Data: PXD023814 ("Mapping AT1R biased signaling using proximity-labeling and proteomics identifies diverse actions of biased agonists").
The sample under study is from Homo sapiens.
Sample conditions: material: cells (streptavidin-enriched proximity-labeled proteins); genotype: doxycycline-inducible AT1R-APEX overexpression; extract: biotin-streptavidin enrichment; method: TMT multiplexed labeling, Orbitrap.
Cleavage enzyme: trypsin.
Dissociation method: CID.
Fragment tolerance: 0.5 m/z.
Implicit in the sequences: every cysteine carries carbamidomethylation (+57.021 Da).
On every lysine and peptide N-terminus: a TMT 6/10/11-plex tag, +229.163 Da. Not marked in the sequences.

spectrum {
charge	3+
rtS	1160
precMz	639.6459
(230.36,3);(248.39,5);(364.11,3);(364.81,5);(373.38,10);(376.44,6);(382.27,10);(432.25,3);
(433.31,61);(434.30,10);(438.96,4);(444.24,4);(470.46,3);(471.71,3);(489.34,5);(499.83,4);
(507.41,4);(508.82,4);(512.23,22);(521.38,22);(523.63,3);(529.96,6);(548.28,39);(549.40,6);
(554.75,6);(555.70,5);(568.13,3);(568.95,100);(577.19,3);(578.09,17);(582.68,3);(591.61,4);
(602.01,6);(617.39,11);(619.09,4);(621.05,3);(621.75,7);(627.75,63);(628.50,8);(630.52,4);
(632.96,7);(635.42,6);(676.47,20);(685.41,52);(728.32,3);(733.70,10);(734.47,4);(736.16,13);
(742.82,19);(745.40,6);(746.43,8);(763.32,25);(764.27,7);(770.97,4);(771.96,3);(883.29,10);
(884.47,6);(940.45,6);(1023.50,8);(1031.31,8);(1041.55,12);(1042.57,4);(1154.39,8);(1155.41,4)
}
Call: CDCAFGTLQSDGK [very high]
Molecular formula: C74[13C]8H131N19[15N]2O27S2
Share of listed intensity explained: 69%
Backbone bonds with an ion: 8 of 12
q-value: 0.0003
Taxon: Homo sapiens
Precursor neutral mass: 1915.916 Da
Order taken from the database: C1-A4, G12-K13
Fragment matches: 382.27 [y5^2]; 433.31 [y2]; 434.30 [y2 iso1]; 438.96 [y6^2]; 489.34 [y7^2]; 512.23 [b7-H2O^2]; 521.38 [b7^2]; 548.28 [y3]; 549.40 [y3 iso1]; 568.95 [b8-H2O^2]; 578.09 [b8^2]; 617.39 [y4-H2O]; 635.42 [y4]; 676.47 [b10-H2O^2]; 685.41 [b10^2]; 733.70 [b11-H2O^2]; 736.16 [b4]; 742.82 [b11^2]; 745.40 [y5-H2O]; 763.32 [y5]; 883.29 [b5]; 884.47 [b5 iso1]; 940.45 [b6]; 1023.50 [b7-H2O]; 1041.55 [b7]; 1042.57 [b7 iso1]; 1154.39 [b8]; 1155.41 [b8 iso1]